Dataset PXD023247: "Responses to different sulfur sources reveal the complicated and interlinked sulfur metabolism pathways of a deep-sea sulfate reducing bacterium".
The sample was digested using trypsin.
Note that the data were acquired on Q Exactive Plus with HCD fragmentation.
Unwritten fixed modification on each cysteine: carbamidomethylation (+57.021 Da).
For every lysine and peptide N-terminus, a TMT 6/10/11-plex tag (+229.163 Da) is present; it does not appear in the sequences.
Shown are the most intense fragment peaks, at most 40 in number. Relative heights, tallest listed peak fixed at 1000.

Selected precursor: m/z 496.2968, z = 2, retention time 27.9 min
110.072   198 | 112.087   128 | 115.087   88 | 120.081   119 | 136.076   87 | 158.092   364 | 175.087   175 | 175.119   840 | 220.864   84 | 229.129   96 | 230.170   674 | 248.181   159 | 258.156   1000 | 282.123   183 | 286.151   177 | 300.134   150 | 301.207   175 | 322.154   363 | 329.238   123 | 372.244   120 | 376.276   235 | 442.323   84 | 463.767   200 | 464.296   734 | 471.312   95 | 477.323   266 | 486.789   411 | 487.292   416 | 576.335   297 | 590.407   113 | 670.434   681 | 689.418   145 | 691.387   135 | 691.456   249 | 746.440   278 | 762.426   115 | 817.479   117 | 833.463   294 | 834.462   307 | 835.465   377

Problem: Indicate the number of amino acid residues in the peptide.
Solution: Residue count: 8.

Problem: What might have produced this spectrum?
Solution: AAFGLGAR (high)

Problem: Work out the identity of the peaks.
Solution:
- 112.087: imm R-NH3
- 120.081: imm F
- 158.092: y1-NH3
- 175.119: y1
- 229.129: y2-NH3
- 230.170: cleaved tag
- 286.151: y3-NH3
- 301.207: b1
- 372.244: b2
- 487.292: precursor-H2O++
- 576.335: b4
- 689.418: b5
- 691.387: y7
- 746.440: b6
- 817.479: b7

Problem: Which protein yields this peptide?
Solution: N-acetylneuraminate synthase (DQK91_17495, A0A6P1ZDG4), residues 225 to 232 (shared; other genes: 1).

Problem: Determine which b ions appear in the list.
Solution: b1, b2, b4, b5, b6 and b7.

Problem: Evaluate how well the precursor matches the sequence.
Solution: The mass error is -2.3 ppm, as the calculated m/z is 496.2980.

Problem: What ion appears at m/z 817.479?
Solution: Ion b7 is the peak at m/z 817.479: the first 7 residues (AAFGLGA), charge 1+.